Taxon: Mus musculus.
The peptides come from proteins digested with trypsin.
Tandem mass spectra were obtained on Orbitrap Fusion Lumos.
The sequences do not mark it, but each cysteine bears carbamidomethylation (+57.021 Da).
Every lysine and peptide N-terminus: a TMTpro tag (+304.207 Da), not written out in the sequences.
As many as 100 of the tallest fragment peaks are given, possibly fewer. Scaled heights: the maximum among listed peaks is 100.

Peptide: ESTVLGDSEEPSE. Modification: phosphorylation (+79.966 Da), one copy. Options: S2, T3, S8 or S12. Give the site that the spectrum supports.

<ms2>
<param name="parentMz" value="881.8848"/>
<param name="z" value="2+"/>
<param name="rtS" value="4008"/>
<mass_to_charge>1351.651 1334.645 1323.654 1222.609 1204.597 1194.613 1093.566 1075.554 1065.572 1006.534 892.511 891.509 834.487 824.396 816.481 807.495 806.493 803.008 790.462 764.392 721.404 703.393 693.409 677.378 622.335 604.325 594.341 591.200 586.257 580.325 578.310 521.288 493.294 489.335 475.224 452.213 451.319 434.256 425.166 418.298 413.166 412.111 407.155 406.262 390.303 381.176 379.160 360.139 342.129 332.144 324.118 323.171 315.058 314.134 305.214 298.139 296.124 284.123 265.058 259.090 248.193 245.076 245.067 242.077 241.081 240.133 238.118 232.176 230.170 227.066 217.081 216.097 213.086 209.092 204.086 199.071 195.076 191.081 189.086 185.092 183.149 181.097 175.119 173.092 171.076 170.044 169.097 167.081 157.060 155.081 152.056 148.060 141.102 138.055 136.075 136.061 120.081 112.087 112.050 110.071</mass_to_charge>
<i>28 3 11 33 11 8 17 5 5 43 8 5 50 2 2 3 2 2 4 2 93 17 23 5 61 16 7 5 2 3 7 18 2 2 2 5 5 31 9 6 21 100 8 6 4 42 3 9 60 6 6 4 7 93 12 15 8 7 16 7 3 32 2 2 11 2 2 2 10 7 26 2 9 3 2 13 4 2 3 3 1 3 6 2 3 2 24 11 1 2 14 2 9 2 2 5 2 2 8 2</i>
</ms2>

The location is S12: ESTVLGDSEEPS[Phospho]E. Judged by y3+ at 412.111, b9+ at 1222.609 and b10+ at 1351.651, the fit is to S12 and not to S8. The evidence from y3+ at 412.111, b3+ at 622.335 and b4+ at 721.404 fits S12 and not T3. S12, not S2, is consistent with y3+ at 412.111, b3+ at 622.335 and b4+ at 721.404.

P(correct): 99%
Interpreted peaks: 148.060 = y1+; 171.076 = int ST-H2O; 189.086 = int ST; 217.081 = y2-H3PO4+; 241.081 = int EE-H2O; 259.090 = int EE; 265.058 = int PS[Phospho]; 305.214 = whole tag; 314.134 = y3-H3PO4+; 315.058 = y2+; 406.262 = a1+; 412.111 = y3+; 434.256 = b1+; 493.294 = a2+; 521.288 = b2+; 594.341 = a3+; 604.325 = b3-H2O+; 622.335 = b3+; 693.409 = a4+; 703.393 = b4-H2O+; 721.404 = b4+; 806.493 = a5+; 816.481 = b5-H2O+; 834.487 = b5+; 891.509 = b6+; 1006.534 = b7+; 1065.572 = a8+; 1075.554 = b8-H2O+; 1093.566 = b8+; 1194.613 = a9+; 1204.597 = b9-H2O+; 1222.609 = b9+; 1323.654 = a10+; 1351.651 = b10+